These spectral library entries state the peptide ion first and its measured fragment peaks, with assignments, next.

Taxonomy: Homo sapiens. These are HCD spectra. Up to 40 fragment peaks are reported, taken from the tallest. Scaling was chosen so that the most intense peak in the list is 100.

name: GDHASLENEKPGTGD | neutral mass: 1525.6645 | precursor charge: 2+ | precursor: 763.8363
     peak_mz    Rel. Int.        label
     110.071           13       imm(H)
     209.102            8      int. HA
     256.128            8     int. PGT
     284.007            8
     292.103           25       b3-H2O
     310.114           61           b3
     313.024           21
     353.155           13           a4
     363.138            7       b4-H2O
     381.151           48           b4
     428.177           10       y5-H2O
     446.186          100           y5
     450.173            7       b5-H2O
     468.182           20           b5
     509.992           15
     563.255           17       b6-H2O
     573.254            4
     574.283           19           y6
     581.263           17           b6
     582.274            4
     668.806           11        b13++
     677.813           28        y13++
     692.302            4       b7-H2O
     710.306           19           b7
     724.321           11
     745.830            4
     746.317            9
     754.835           29 precursor-H2O++
     755.327           35 precursor-NH3++
     817.365           13           y8
     824.354            8           b8
     909.443            4
     929.387            4       y9-NH3
     946.404           24           y9
     953.403           17           b9
    1059.498           18          y10
    1064.456            7      b10-NH3
    1081.488           22          b10
    1146.525           45          y11
    1217.563           25          y12
Estimated probability: 0.99

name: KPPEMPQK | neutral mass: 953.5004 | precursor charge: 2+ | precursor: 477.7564
     peak_mz    Rel. Int.        label
     111.092            3
     129.102           49       y1-H2O
     130.086            7       y1-NH3
     136.076            3
     147.113           13           y1
     165.138            9
     181.133            5
     195.113            2      int. PP
     208.144           10       b2-H2O
     209.128            5       b2-NH3
     226.119            9      int. PQ
     226.154           16           b2
     227.102            4      int. PE
     258.144            3       y2-NH3
     324.154            4     int. PPE
     337.187            4
     354.213            3       y3-H2O
     358.142            3     int. PEM
     365.183           15         y6++
     372.224           31           y3
     405.197            3     y7-NH3++
     413.709          100         y7++
     427.200            3
     452.253            3           b4
     455.195           13    int. PPEM
     468.751            7 precursor-H2O++
     469.245           17 precursor-NH3++
     503.264           16           y4
     538.270            3
     569.274            3
     583.292           12           b5
     632.307            6           y5
     680.308            8  int. PPEMPQ
     681.293            4
     697.366            2
     698.313            5
     712.338            3       y6-NH3
     729.359           90           y6
     808.400           12           b7
     826.411           68           y7
Estimated probability: 0.99

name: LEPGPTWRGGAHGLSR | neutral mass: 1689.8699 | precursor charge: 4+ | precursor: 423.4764
     peak_mz    Rel. Int.        label
     110.072            8       imm(H)
     127.087           11   int. PG-CO
     155.082           13      int. PG
     175.120            6           y1
     197.129            3
     204.135            3
     215.140           56           a2
     243.135           25           b2
     262.152            3           y2
     285.162            7         y5++
     362.944           16      y14++++
     363.195           17  y14++++ M+1
     375.235            3           y3
     418.222            3
     426.560            2
     432.235           30       y12+++
     433.257            4
     440.726            2
     445.236            2
     446.731            3
     451.239           24       y13+++
     451.573           25   y13+++ M+1
     460.729            3
     477.587            3
     477.917            4
     483.590           38       y14+++
     489.241            3
     520.603            4
     548.793           13        y10++
     569.314            4           y5
     590.313            2    y11-H2O++
     599.317           21        y11++
     638.839            4    y12-H2O++
     639.335            6    y12-NH3++
     647.844           45        y12++
     667.349            6    y13-H2O++
     667.846           11    y13-NH3++
     676.354          100        y13++
     754.399            7           y8
     783.390            3
Estimated probability: 0.99

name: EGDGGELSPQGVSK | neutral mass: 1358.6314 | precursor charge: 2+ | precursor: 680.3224
     peak_mz    Rel. Int.        label
     116.996            2
     129.102            7       y1-H2O
     147.113            5           y1
     169.061            6       b2-H2O
     187.070            8           b2
     218.668            3
     225.042            7
     226.118            3      int. PQ
     234.144           22           y2
     239.093            6
     244.092            9     int. GGE
     255.018           23
     273.027            5
     284.007            8
     284.088           17       b3-H2O
     289.022            4
     295.102            4
     297.028            4
     313.022           18
     341.108           17       b4-H2O
     352.122            4
     354.212            5
     370.134            4
     380.119            7
     382.208            7    int. PQGV
     390.232           18           y4
     398.129           32       b5-H2O
     518.969            5
     527.169           41       b6-H2O
     545.177            5           b6
     615.344          100           y6
     684.350            5
     702.375           82           y7
     815.458           58           y8
     832.222            4
     944.501            8           y9
    1001.532           17          y10
    1058.545           15          y11
    1103.251            5
    1290.836            5
Estimated probability: 0.99